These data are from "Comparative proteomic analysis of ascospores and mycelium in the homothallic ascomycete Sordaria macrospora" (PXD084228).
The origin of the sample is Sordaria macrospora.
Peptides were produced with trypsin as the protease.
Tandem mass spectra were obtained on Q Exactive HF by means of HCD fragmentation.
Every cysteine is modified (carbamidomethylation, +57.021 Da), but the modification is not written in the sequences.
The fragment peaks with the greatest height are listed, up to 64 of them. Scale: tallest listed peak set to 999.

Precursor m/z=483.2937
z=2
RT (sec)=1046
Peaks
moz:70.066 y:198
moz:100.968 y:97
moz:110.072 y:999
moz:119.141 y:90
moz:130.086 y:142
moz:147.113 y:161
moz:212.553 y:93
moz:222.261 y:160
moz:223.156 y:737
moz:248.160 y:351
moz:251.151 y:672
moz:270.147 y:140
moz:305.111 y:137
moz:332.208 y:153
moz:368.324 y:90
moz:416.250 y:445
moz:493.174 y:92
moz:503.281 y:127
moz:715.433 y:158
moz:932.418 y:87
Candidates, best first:
1. HLVLSPATK	very strong, 99%
Modified residues: none
Formula: C44H76N12O12
Calculated monoisotopic mass: 964.5706 Da
Error: +2.4 ppm
Bonds covered: 5 of 8
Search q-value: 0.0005
Protein match: TATA-binding protein interacting (TIP20) domain-containing protein (SMACR_07972, A0A8S8ZMD9)
Protein positions: 793-801
Organism: Sordaria macrospora
Residues the ladder does not order: H1-L2, V3-L4, P6-A7
What each peak is:
imm H 110.07
a2 223.16
b2 251.15
y4 416.25
y2 248.16
imm P 70.07
y1 147.11
y7 715.43
b3-H2O 332.21
y1-NH3 130.09
internal PAT 270.15
y5 503.28